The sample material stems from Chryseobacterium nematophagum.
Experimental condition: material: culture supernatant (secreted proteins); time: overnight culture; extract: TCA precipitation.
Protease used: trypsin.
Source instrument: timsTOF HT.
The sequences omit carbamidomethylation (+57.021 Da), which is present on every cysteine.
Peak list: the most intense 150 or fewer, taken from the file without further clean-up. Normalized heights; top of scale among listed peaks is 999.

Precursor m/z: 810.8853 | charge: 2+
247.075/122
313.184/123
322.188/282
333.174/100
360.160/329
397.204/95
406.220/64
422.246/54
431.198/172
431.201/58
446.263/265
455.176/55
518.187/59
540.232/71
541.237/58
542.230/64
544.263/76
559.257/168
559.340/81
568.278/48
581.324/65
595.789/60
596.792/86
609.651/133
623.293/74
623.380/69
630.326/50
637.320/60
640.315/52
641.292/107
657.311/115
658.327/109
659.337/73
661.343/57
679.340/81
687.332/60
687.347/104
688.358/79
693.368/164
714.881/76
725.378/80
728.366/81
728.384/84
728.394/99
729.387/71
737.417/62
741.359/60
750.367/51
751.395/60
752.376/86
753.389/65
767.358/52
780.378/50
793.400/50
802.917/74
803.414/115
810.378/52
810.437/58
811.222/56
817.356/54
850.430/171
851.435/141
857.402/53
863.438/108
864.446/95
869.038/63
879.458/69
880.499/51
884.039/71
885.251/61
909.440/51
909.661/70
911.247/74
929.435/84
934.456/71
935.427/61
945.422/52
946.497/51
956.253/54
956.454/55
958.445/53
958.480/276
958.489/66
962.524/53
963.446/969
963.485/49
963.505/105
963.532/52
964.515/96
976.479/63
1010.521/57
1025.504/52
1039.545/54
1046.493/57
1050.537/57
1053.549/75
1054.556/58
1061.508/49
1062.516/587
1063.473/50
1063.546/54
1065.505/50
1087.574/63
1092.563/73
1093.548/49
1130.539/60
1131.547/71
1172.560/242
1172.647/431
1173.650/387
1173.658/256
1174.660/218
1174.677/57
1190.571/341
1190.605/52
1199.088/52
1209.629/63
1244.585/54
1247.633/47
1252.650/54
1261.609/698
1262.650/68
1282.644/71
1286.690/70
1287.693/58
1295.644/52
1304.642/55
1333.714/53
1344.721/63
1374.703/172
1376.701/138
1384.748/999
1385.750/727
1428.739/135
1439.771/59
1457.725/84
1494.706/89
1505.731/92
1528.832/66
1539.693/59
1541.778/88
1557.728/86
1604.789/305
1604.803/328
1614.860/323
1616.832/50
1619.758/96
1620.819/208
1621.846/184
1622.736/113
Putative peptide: DMIAQVCDEILEGK
Assignment confidence: near certain, 99%
Modifications: only the fixed ones
Chemical formula: C67H113N17O25S2
Error: +1.6 ppm
Intensity explained: 28%
Backbone bonds with an ion: 10 of 13
Protein's organism: Chryseobacterium nematophagum
Order taken from the database: D8-E9, E12-K14
Marked peaks: y3 333.17 | y4 446.26 | y5 559.34 | y7 803.41 | y8 963.45 | y9 1062.52 | y10 1190.57 | y10^2+ 595.79 | y11 1261.61 | y12 1374.70 | y13 1505.73 | b2 247.08 | b3 360.16 | b4 431.20 | b5 559.26 | b6 658.33 | y8-H2O 945.42 | y10-H2O 1172.56 | y11-NH3 1244.59 | y12-NH3^2+ 679.34 | b5-NH3 542.23 | b6-H2O 640.32 | b6-NH3 641.29 | a6 630.33